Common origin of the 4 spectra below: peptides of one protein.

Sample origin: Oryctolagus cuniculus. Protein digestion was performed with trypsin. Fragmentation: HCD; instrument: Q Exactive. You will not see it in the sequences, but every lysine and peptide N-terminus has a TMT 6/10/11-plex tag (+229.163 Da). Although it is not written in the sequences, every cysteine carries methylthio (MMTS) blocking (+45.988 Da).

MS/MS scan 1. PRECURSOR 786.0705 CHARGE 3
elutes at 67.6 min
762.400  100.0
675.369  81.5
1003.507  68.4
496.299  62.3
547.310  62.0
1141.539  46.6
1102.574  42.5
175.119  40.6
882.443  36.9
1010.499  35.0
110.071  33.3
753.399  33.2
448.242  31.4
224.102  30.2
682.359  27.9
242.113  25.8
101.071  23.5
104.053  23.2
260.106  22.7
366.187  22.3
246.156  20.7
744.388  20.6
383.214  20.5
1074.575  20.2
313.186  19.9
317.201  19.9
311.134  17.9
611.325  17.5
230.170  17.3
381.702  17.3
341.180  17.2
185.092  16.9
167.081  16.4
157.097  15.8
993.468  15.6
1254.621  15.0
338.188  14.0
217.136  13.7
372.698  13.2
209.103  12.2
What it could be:
- SMVQSPSGVIMQEAADIHAR: 99%
Annotation:
762.400  100.0 <b5>
675.369  81.5 <b4>
1003.507  68.4 <b8>
496.299  62.3 <y4>
547.310  62.0 <b3>
1141.539  46.6 <y10>
1102.574  42.5 <b9>
175.119  40.6 <y1>
882.443  36.9 <y8>
1010.499  35.0 <y9>
110.071  33.3 <H immonium>
753.399  33.2 <y7>
448.242  31.4 <b2>
224.102  30.2 <internal PSG-H2O>
682.359  27.9 <y6>
242.113  25.8 <internal PSG>
101.071  23.5 <Q immonium>
104.053  23.2 <M immonium>
260.106  22.7 <internal MQ>
366.187  22.3 <y3-NH3>
246.156  20.7 <y2>
744.388  20.6 <b5-H2O>
383.214  20.5 <y3>
1074.575  20.2 <a9>
313.186  19.9 <unassigned>
317.201  19.9 <b1>
311.134  17.9 <unassigned>
611.325  17.5 <y5>
230.170  17.3 <cleaved tag>
381.702  17.3 <unassigned>
341.180  17.2 <internal PSGV>
185.092  16.9 <internal SP>
167.081  16.4 <internal SP-H2O>
157.097  15.8 <internal GV>
993.468  15.6 <y9-NH3>
1254.621  15.0 <y11>
338.188  14.0 <unassigned>
217.136  13.7 <unassigned>
372.698  13.2 <unassigned>
209.103  12.2 <internal HA>

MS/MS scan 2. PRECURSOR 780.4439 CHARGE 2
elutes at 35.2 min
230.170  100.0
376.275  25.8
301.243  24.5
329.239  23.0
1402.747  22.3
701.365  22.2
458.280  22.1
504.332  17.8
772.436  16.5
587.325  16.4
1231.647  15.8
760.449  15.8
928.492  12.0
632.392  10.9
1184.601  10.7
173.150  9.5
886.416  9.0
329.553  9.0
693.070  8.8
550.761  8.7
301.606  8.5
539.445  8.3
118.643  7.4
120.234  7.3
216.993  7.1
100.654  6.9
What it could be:
- VEENVQQQK: 99%
Annotation:
230.170  100.0 <cleaved tag>
376.275  25.8 <y1>
301.243  24.5 <a1>
329.239  23.0 <b1>
1402.747  22.3 <unassigned>
701.365  22.2 <b4>
458.280  22.1 <b2>
504.332  17.8 <y2>
772.436  16.5 <unassigned>
587.325  16.4 <b3>
1231.647  15.8 <y8>
760.449  15.8 <y4>
928.492  12.0 <b6>
632.392  10.9 <y3>
1184.601  10.7 <b8>
173.150  9.5 <unassigned>
886.416  9.0 <unassigned>
329.553  9.0 <unassigned>
693.070  8.8 <unassigned>
550.761  8.7 <unassigned>
301.606  8.5 <unassigned>
539.445  8.3 <unassigned>
118.643  7.4 <unassigned>
120.234  7.3 <unassigned>
216.993  7.1 <unassigned>
100.654  6.9 <unassigned>

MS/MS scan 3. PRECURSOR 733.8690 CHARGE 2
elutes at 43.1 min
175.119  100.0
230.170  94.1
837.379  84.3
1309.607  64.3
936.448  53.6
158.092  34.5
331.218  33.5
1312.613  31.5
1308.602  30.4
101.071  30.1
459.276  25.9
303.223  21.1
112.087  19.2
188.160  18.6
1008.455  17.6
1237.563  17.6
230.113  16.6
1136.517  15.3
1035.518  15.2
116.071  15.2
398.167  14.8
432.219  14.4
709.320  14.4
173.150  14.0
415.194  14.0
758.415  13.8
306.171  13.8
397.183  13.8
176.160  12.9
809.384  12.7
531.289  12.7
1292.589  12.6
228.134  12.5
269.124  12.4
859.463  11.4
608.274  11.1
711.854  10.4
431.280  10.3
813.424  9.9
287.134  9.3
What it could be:
- TQCTQVVQER: 99%
Annotation:
175.119  100.0 <y1>
230.170  94.1 <cleaved tag>
837.379  84.3 <b5>
1309.607  64.3 <unassigned>
936.448  53.6 <b6>
158.092  34.5 <y1-NH3>
331.218  33.5 <b1>
1312.613  31.5 <unassigned>
1308.602  30.4 <unassigned>
101.071  30.1 <Q immonium>
459.276  25.9 <b2>
303.223  21.1 <a1>
112.087  19.2 <R-NH3 immonium>
188.160  18.6 <unassigned>
1008.455  17.6 <y8>
1237.563  17.6 <unassigned>
230.113  16.6 <internal TQ>
1136.517  15.3 <y9>
1035.518  15.2 <b7>
116.071  15.2 <unassigned>
398.167  14.8 <unassigned>
432.219  14.4 <y3>
709.320  14.4 <b4>
173.150  14.0 <unassigned>
415.194  14.0 <y3-NH3>
758.415  13.8 <y6>
306.171  13.8 <unassigned>
397.183  13.8 <unassigned>
176.160  12.9 <unassigned>
809.384  12.7 <a5>
531.289  12.7 <y4>
1292.589  12.6 <unassigned>
228.134  12.5 <internal QV>
269.124  12.4 <unassigned>
859.463  11.4 <y7>
608.274  11.1 <b3>
711.854  10.4 <unassigned>
431.280  10.3 <a2>
813.424  9.9 <unassigned>
287.134  9.3 <y2-NH3>

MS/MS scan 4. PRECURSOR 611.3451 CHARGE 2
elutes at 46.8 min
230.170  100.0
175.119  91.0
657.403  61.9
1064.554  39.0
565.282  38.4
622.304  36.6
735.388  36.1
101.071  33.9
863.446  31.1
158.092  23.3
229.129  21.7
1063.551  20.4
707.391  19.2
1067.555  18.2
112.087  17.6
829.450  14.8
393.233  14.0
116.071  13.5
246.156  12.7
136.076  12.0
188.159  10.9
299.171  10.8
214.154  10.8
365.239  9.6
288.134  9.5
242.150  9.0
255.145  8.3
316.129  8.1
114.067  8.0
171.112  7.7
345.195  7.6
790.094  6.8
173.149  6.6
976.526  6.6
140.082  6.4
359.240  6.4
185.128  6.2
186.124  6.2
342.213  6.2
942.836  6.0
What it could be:
- YGDGIQLAR: 99%
Annotation:
230.170  100.0 <cleaved tag>
175.119  91.0 <y1>
657.403  61.9 <y6>
1064.554  39.0 <unassigned>
565.282  38.4 <b3>
622.304  36.6 <b4>
735.388  36.1 <b5>
101.071  33.9 <Q immonium>
863.446  31.1 <b6>
158.092  23.3 <y1-NH3>
229.129  21.7 <y2-NH3>
1063.551  20.4 <unassigned>
707.391  19.2 <a5>
1067.555  18.2 <unassigned>
112.087  17.6 <R-NH3 immonium>
829.450  14.8 <y8>
393.233  14.0 <b1>
116.071  13.5 <unassigned>
246.156  12.7 <y2>
136.076  12.0 <Y immonium>
188.159  10.9 <unassigned>
299.171  10.8 <internal GIQ>
214.154  10.8 <internal IQ-CO>
365.239  9.6 <a1>
288.134  9.5 <unassigned>
242.150  9.0 <internal IQ>
255.145  8.3 <unassigned>
316.129  8.1 <unassigned>
114.067  8.0 <unassigned>
171.112  7.7 <internal GI>
345.195  7.6 <unassigned>
790.094  6.8 <unassigned>
173.149  6.6 <unassigned>
976.526  6.6 <b7>
140.082  6.4 <unassigned>
359.240  6.4 <y3>
185.128  6.2 <internal LA>
186.124  6.2 <unassigned>
342.213  6.2 <y3-NH3>
942.836  6.0 <unassigned>

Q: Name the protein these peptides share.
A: Desmoplakin (DSP, G1T4V7).